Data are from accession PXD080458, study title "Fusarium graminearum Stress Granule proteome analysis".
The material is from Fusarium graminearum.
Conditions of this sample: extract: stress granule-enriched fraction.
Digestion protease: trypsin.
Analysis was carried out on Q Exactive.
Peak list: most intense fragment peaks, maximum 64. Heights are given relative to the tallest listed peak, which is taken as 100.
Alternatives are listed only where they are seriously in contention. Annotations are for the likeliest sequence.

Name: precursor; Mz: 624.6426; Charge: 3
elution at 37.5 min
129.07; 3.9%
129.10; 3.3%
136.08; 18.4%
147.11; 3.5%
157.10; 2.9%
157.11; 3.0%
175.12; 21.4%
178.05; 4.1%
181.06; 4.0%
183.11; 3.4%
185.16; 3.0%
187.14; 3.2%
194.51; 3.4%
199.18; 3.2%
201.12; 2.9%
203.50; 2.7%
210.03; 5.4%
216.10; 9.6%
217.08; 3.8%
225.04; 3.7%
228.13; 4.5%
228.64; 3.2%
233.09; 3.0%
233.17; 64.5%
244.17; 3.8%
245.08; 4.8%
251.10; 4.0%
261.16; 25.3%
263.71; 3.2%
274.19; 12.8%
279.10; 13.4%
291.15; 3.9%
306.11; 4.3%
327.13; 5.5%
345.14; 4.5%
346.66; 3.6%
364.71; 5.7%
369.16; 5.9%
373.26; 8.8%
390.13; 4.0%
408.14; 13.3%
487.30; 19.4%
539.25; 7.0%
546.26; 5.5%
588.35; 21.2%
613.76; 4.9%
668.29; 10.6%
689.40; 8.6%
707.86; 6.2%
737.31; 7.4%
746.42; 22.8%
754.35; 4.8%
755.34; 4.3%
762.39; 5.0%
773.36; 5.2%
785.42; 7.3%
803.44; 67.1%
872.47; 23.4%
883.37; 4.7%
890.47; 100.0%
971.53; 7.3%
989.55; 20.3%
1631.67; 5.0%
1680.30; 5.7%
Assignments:
imm. Y: 136.08
y1-H2O: 157.11
y1: 175.12
int SQ: 216.10
int ES: 217.08
int QV: 228.13
a2: 233.17
int DE: 245.08
int YD-CO: 251.10
b2: 261.16
y2: 274.19
int YD: 279.10
int ESQ-H2O: 327.13
int ESQ: 345.14
y7-H2O++: 364.71
y3: 373.26
int YDE-H2O: 390.13
int YDE: 408.14
y4: 487.30
b4: 539.25
y5: 588.35
b5: 668.29
y6: 689.40
b6-H2O: 737.31
y7: 746.42
y8-H2O: 785.42
y8: 803.44
y9-H2O: 872.47
b7: 883.37
y9: 890.47
y10-H2O: 971.53
y10: 989.55
Top hit: FIYDESQVSGGTTNVVR (99%)
Modified residues: none
Molecular formula: C81H126N22O29
Theoretical neutral mass: 1870.9061 Da
Precursor error: -0.1 ppm
Matched intensity: 81%
Cleavages seen: 13 of 16
Protein: Negative acting factor (FUG_LOCUS431747, A0A4V6JA31)
Residues: 251-267
Organism: Gibberella zeae
Precursor neutral mass: 1870.906 Da
Order not shown by the fragments: F1-I2, Y3-D4, S6-Q7